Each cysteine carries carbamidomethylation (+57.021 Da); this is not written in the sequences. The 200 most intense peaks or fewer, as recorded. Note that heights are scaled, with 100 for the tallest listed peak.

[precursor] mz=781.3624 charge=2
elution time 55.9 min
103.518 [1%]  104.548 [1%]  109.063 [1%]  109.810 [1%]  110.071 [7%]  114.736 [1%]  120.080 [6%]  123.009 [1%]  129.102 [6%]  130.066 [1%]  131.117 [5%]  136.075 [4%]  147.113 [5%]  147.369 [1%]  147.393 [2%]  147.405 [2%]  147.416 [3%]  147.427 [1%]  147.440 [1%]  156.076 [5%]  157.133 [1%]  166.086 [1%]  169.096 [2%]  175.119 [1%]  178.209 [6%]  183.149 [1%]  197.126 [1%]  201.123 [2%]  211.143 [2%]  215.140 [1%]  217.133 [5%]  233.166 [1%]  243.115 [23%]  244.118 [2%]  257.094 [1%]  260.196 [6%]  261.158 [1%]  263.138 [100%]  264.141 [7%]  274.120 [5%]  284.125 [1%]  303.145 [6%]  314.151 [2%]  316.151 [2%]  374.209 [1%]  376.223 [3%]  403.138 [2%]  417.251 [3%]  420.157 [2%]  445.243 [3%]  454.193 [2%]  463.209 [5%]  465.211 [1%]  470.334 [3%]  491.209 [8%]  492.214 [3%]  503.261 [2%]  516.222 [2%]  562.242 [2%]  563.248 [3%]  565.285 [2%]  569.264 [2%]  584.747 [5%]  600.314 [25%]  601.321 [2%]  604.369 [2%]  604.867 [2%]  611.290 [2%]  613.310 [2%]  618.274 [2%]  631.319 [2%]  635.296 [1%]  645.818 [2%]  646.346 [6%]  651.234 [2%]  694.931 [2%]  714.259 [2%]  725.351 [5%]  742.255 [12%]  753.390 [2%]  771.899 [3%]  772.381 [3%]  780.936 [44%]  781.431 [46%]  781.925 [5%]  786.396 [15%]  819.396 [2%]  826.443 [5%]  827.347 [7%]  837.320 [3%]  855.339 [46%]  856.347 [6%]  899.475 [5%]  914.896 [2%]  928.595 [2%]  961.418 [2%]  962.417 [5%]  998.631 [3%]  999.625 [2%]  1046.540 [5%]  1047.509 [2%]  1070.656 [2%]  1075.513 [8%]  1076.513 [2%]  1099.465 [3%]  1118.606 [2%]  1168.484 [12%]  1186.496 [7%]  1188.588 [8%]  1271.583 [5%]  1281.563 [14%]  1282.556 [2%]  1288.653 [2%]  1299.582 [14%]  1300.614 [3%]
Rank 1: DGNSACHLPFSLPF - high, 99%
Elemental formula: C70H100N18O21S
Monoisotopic mass: 1560.7031 Da
Precursor mass error: +4.6 ppm
Matched intensity: 42%
Cleavage: one end was not made by the enzyme
What each peak is:
* 110.071 = imm H
* 120.080 = imm F
* 166.086 = y1
* 183.149 = int. LP-CO
* 201.123 = int. SL
* 211.143 = int. LP
* 263.138 = y2
* 264.141 = y2 iso1
* 376.223 = y3
* 445.243 = y4-H2O
* 584.747 = b11-H2O^2
* 714.259 = a7
* 742.255 = b7
* 827.347 = a8
* 837.320 = b8-H2O
* 855.339 = b8
* 856.347 = b8 iso1
* 1099.465 = b10
* 1168.484 = b11-H2O
* 1186.496 = b11
* 1188.588 = y10
* 1271.583 = a12
* 1281.563 = b12-H2O
* 1282.556 = b12-H2O iso1
* 1299.582 = b12

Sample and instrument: The sample: run type: standard; material: synthetic tryptic peptide pool. Fragmentation: HCD; instrument: Orbitrap Fusion ETD. The sample consists of synthetic peptides.